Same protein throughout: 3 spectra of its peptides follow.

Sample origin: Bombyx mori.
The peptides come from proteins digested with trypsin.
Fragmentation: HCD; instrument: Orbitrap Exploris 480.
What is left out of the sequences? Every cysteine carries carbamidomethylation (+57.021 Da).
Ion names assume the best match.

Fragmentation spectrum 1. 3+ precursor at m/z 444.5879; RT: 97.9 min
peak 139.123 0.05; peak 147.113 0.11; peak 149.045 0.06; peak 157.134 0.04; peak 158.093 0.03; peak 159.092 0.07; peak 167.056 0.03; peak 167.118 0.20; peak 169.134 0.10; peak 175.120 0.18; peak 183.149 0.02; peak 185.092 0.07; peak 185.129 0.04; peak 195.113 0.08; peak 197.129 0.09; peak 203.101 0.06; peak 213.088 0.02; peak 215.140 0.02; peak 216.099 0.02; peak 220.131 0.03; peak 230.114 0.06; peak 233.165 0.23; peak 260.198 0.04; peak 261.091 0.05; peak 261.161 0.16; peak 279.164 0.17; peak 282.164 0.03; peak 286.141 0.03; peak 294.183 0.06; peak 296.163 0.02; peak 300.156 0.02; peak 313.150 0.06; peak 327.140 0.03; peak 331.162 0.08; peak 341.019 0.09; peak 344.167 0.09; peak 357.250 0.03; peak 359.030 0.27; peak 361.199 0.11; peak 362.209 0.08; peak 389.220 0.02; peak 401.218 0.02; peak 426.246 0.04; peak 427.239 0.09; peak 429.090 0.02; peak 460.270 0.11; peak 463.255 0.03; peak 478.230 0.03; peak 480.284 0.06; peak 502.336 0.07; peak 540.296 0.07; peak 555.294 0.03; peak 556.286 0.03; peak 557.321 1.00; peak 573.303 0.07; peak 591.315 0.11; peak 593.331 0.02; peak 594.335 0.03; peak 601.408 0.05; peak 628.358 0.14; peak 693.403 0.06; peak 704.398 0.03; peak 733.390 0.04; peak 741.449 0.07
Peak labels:
157.134	LA-CO internal
158.093	y1-NH3
159.092	Imm-W
169.134	PV-CO internal
175.120	y1
185.092	TT-H2O internal
185.129	LA internal
197.129	PV internal
203.101	TT internal
215.140	IT internal
230.114	TQ internal
233.165	a2
261.161	b2
279.164	y4 2+
313.150	TTQ-H2O internal
331.162	TTQ internal
361.199	y2
362.209	b3
460.270	y3
463.255	b4
540.296	y4-NH3
557.321	y4
573.303	b5-H2O
591.315	b5
628.358	y5
704.398	b6
741.449	y6
Interpretation: FITTQLAPVWR
Reliability: 0.99
Runners-up: none found

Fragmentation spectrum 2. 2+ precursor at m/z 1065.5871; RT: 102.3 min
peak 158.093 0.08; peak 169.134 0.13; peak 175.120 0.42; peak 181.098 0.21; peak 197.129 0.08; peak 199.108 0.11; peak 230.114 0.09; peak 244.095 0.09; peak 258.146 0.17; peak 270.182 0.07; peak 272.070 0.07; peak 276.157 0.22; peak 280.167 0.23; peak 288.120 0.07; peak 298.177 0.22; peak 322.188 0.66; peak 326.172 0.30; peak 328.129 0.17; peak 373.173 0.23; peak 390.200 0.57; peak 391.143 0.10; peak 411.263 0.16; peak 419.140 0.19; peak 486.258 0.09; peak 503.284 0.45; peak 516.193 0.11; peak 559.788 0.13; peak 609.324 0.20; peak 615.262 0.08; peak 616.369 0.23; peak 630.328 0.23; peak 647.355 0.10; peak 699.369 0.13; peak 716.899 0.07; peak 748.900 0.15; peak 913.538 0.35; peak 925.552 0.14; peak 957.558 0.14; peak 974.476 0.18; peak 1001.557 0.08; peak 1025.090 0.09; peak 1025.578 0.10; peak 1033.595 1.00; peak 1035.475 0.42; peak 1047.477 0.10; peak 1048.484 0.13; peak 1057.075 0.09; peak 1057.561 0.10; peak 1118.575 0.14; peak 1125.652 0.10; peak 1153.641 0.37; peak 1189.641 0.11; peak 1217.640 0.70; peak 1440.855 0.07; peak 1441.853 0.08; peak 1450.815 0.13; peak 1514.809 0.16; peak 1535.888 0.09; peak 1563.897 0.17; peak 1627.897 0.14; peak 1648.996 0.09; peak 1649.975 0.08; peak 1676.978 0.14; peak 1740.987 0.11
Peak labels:
258.146	y2-H2O
276.157	y2
280.167	VPT-H2O internal
288.120	b3
298.177	VPT internal
373.173	y3-NH3
390.200	y3
411.263	PTVI internal
486.258	b9 2+
503.284	y4
559.788	b10 2+
609.324	b11 2+
616.369	y5
699.369	b13-H2O 2+
748.900	b14-H2O 2+
913.538	y8
925.552	y17-CH4SO 2+
957.558	y17 2+
1033.595	precursor-CH4SO 2+
1057.075	precursor-NH3 2+
1118.575	b10
1153.641	b11-CH4SO
1189.641	a11
1217.640	b11
1440.855	y13
1441.853	y13 M+1
1450.815	b14-CH4SO
1514.809	b14
1563.897	b15-CH4SO
1627.897	b15
1676.978	b16-CH4SO
1740.987	b16
Interpretation: TDAVM(+15.99)RPLAFVPTVIINEK
Reliability: 0.99
Runners-up: none found

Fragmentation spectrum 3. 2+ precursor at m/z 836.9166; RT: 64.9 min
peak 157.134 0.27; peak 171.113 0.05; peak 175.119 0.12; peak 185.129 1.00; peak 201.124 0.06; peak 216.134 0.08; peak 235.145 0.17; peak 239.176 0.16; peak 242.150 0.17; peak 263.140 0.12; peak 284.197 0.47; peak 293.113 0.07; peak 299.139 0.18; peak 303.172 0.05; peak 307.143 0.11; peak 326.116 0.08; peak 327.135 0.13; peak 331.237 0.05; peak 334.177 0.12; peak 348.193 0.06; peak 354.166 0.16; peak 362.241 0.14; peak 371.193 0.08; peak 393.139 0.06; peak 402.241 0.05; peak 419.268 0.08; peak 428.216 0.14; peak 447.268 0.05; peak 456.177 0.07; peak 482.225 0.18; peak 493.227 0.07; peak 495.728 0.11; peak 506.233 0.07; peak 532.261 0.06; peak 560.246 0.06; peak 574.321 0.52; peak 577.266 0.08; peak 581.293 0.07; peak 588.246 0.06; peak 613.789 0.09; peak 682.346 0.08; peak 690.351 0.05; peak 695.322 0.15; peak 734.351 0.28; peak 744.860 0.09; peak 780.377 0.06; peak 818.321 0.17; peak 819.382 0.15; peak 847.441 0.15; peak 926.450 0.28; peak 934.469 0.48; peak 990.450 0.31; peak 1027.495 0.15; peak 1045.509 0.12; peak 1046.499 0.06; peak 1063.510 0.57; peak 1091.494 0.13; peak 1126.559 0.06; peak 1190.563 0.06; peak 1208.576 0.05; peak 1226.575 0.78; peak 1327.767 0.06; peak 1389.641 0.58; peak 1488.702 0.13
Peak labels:
157.134	a2
171.113	AV internal
185.129	b2
201.124	SL internal
216.134	SK internal
235.145	VY-CO internal
263.140	VY internal
284.197	b3
293.113	YE internal
299.139	YY-CO internal
327.135	YY internal
334.177	AVY internal
362.241	y3
428.216	PDSK internal
456.177	YYE internal
493.227	YESL internal
532.261	y9 2+
574.321	y5
613.789	y10 2+
695.322	y11 2+
734.351	y6
744.860	y12 2+
780.377	y13 2+
847.441	y7
934.469	y8
1045.509	y9-H2O
1063.510	y9
1208.576	y10-H2O
1226.575	y10
1389.641	y11
1488.702	y12
Interpretation: IAVYYESLCPDSKK
Reliability: 0.99
Runners-up: none found

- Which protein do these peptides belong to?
  Lysosomal thiol reductase IP30 (692888, A0A8R2G8H0).

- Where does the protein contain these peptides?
  IAVYYESLCPDSKK (45-58), FITTQLAPVWR (59-69), TDAVMRPLAFVPTVIINEK (197-215).

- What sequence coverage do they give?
  44 of the 244 residues, or 18%.